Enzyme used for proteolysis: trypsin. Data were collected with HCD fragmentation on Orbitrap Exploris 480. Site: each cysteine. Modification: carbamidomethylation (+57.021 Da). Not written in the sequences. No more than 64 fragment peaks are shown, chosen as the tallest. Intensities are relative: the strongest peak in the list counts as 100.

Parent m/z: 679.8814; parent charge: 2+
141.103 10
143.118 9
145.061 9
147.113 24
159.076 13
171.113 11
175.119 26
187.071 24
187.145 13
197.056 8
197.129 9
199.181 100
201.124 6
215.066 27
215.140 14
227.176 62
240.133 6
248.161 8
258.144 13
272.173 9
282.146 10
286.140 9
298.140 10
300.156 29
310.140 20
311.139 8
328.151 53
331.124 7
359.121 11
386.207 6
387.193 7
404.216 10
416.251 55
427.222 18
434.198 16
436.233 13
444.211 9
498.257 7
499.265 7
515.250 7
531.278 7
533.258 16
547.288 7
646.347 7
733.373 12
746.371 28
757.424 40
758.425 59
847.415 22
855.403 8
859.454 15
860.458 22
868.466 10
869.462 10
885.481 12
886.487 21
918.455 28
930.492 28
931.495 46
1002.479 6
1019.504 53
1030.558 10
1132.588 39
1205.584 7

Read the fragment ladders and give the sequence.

Precursor: m/z 679.8814; charge: 2+; neutral mass: 1357.748 Da.

The y series is read from the C-terminus and starts from water plus a proton (19.018):
y1 147.113: +128.095 = K
y3 404.216: +257.103 = a gap that may be A + W, or C(+57.02) + P, or E + Q (this step gives no order)
y4 533.258: +129.042 = E
y5 646.347: +113.089 = L/I
y6 733.373: +87.026 = S
y7 847.415: +114.042 = N
y8 918.455: +71.040 = A
y9 1019.504: +101.049 = T
y10 1132.588: +113.084 = L/I
From: last y ion; to: whole peptide (MH+); difference: 226.17 = possibly L/I + L/I

Reading, N- to C-terminus: [gap 226.17]LTANSLE[gap 257.103]K (unresolved stretches are given as masses). Leu and Ile weigh the same, so both are written L.

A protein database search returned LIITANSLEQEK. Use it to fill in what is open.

226.17 = LI (calculated 226.168)
257.103 = QE (calculated 257.101)
Total: 1357.745 Da calculated, 1357.748 Da from the precursor.

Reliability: 0.99
Matched peaks: 199.18 = a2; 227.18 = b2; 1019.50 = y9; 1132.59 = y10; 918.46 = y8; 147.11 = y1; 847.42 = y7; 533.26 = y4; 258.14 = y2-H2O; 733.37 = y6; 404.22 = y3; 444.21 = int(NSLE); 646.35 = y5; 387.19 = y3-NH3; 515.25 = y4-H2O; 386.21 = y3-H2O; 1002.48 = y9-NH3